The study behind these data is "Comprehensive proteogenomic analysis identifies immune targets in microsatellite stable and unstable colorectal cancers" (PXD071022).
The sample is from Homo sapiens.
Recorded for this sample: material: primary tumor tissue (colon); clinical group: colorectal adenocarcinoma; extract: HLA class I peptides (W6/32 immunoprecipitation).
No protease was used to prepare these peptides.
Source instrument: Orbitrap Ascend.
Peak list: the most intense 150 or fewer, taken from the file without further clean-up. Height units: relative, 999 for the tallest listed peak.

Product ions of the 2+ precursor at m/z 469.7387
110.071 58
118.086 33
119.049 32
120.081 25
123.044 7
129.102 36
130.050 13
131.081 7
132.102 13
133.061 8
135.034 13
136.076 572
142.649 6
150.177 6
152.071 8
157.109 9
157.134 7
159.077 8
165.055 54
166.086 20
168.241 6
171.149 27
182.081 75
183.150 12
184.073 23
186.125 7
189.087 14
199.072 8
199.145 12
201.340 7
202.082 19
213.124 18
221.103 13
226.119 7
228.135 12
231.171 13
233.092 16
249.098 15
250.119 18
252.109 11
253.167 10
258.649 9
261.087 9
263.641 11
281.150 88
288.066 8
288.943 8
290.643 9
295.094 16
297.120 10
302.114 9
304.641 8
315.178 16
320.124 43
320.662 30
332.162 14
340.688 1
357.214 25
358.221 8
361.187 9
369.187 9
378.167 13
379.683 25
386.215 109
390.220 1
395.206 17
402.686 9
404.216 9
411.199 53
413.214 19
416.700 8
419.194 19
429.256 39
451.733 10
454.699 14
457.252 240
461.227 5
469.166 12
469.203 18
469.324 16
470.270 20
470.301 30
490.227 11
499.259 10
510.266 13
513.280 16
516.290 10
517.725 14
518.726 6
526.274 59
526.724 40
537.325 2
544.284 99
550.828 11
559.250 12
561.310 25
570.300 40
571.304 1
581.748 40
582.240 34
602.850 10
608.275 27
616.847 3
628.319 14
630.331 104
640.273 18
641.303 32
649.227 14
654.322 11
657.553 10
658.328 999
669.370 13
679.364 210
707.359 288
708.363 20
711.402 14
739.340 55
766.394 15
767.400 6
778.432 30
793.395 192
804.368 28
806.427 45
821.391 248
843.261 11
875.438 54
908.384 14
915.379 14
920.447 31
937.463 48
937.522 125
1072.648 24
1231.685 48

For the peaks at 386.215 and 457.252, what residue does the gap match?
Measured gap 71.037 versus residue mass 71.037: a match to alanine (A).

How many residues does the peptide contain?
Length: 9 residues.

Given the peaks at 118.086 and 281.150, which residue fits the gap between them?
Measured gap 163.064 versus residue mass 163.063: a match to tyrosine (Y).

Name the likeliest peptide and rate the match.
RSAAASNYV
Probability: 99%

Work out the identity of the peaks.
b7 (658.33), Y immonium (136.08), b8 (821.39), b5 (457.25), a8 (793.40), b4 (386.22), a7 (630.33), b6 (544.28), y2 (281.15), b6-H2O (526.27), b8²⁺ (411.20), a5 (429.26), y1 (118.09), b7-NH3 (641.30), b7-H2O²⁺ (320.66), b8-NH3 (804.37), int(SN-H2O) (184.07), int(SN) (202.08), b3 (315.18), y3-NH3 (378.17), b6-H2O²⁺ (263.64), a6 (516.29), b4-NH3 (369.19), b8-NH3²⁺ (402.69), a4 (358.22), int(SA) (159.08), int(SA-CO) (131.08), prec-NH3²⁺ (461.23)

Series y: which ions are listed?
y1 and y2.

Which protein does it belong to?
Claudin-4 (CLDN4, O14493), residues 201 to 209.